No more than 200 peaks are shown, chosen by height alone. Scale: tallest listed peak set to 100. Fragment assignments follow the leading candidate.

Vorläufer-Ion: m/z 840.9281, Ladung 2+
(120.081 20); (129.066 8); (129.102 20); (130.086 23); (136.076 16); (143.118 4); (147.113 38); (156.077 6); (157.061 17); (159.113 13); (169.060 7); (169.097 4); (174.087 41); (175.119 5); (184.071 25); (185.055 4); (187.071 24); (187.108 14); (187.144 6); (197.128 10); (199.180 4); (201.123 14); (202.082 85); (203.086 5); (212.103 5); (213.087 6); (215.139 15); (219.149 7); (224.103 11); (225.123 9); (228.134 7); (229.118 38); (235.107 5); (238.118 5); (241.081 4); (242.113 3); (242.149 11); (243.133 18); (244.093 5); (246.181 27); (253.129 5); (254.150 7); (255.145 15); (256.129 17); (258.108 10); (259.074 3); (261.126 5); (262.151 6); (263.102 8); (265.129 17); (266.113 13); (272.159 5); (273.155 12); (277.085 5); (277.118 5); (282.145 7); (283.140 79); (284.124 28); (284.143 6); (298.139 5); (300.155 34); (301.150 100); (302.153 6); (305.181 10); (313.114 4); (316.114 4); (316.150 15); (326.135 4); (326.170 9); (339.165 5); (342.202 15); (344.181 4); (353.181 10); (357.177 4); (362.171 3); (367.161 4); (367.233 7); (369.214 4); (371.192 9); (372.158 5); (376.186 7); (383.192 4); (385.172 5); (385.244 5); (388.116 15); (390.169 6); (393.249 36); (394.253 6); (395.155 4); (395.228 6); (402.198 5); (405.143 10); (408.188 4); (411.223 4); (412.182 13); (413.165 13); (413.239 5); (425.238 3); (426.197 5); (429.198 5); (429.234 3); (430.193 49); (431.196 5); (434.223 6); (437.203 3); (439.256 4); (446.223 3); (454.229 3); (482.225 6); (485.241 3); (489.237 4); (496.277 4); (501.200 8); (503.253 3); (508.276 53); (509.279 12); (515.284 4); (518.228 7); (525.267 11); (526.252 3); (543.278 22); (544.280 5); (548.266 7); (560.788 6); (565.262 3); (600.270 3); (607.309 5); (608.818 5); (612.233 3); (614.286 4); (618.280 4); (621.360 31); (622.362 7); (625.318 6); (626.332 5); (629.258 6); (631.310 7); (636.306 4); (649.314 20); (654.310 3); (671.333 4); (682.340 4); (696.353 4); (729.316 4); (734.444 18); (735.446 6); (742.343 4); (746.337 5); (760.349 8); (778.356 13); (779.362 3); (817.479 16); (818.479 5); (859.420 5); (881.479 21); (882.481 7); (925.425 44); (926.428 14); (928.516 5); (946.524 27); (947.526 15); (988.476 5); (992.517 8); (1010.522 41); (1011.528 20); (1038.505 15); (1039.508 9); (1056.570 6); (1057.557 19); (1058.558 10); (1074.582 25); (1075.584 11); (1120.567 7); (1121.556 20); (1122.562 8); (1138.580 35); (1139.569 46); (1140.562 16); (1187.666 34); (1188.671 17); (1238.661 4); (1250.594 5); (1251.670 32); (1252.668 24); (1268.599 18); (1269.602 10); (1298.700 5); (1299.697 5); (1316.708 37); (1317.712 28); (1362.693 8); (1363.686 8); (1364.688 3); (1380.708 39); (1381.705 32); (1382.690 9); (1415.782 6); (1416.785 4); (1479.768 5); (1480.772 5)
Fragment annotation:
y1	147.11
y2	246.18
y3	393.25
y4	508.28
y5	621.36
y6	734.44
y7	881.48
y8	1010.52
y9	1138.58
y10	1251.67
y10^2+	626.33
y11	1380.71
y12	1479.77
b2	202.08
b3	301.15
b4	430.19
b5	543.28
b6	671.33
y1-18	129.10
y1-17	130.09
y7-64	817.48
y8-64	946.52
y8-18	992.52
y9-64	1074.58
y9-18	1120.57
y9-17	1121.56
y9-18^2+	560.79
y10-64	1187.67
y11-64	1316.71
y11-18	1362.69
y11-17^2+	682.34
y12-64	1415.78
b2-18	184.07
b2-17	185.06
b3-18	283.14
b3-17	284.12
b4-18	412.18
b4-17	413.17
b5-18	525.27
b5-17	526.25
b6-17	654.31
a2	174.09
a3	273.16
a4	402.20
a5	515.28
int SV-28	159.11
int SV-18	169.10
int SV	187.11
int VE-28	201.12
int EL-28	215.14
int EL-18	225.12
int VE	229.12
int DF-28	235.11
int LQ	242.15
int EL	243.13
int QE	258.11
int EM(+15.99)-18	259.07
int M(+15.99)L	261.13
int DF	263.10
int EM(+15.99)	277.09
int SVE-18	298.14
int SVE	316.15
int VEL	342.20
int ELQ-18	353.18
int DFV	362.17
int ELQ	371.19
int EM(+15.99)L-18	372.16
int LDF	376.19
int EM(+15.99)L	390.17
int QEM(+15.99)	405.14
int SVEL	429.23
int M(+15.99)LLD	489.24
int EM(+15.99)LL	503.25
int LQEM(+15.99)	518.23
imm F	120.08
b2 13C	203.09
b3-18 13C	284.14
b3 13C	302.15
y3 13C	394.25
b4 13C	431.20
y4 13C	509.28
b5 13C	544.28
y5 13C	622.36
y6 13C	735.45
y7-64 13C	818.48
y7 13C	882.48
y8-64 13C	947.53
y8 13C	1011.53
y9-64 13C	1075.58
y9-17 13C	1122.56
y10-64 13C	1188.67
y10 13C	1252.67
y11-64 13C	1317.71
y11-18 13C	1363.69
y11-18 13C2	1364.69
y11 13C	1381.71
y12-64 13C	1416.79
y12 13C	1480.77
Ranked matches:
  NSVELQEM(+15.99)LLDFVK 99%
Modifications: oxidation on M8; Calculated mass: 1679.8440 Da; Intensity explained: 67%; Bond coverage: 12 of 13; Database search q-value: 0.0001; Protein: Copper amine oxidase-like domain-containing protein (Cthe_1912, A3DGQ2); Position in protein: 178-191; Organism: Acetivibrio thermocellus; Precursor neutral mass: 1679.842 Da

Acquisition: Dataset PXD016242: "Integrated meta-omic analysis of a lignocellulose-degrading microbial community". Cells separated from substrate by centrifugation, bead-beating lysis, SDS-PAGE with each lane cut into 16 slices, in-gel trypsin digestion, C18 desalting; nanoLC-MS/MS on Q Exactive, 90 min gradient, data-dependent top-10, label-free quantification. Sample conditions: organism: SEM1b microbial consortium (Ruminiclostridium thermocellum, Coprothermobacter proteolyticus, Methanothermobacter thermautotrophicus and others); material: cells from culture; medium: spruce cellulose medium; time: 18 h. Digestion protease: trypsin. Recorded with HCD fragmentation (instrument: Q Exactive).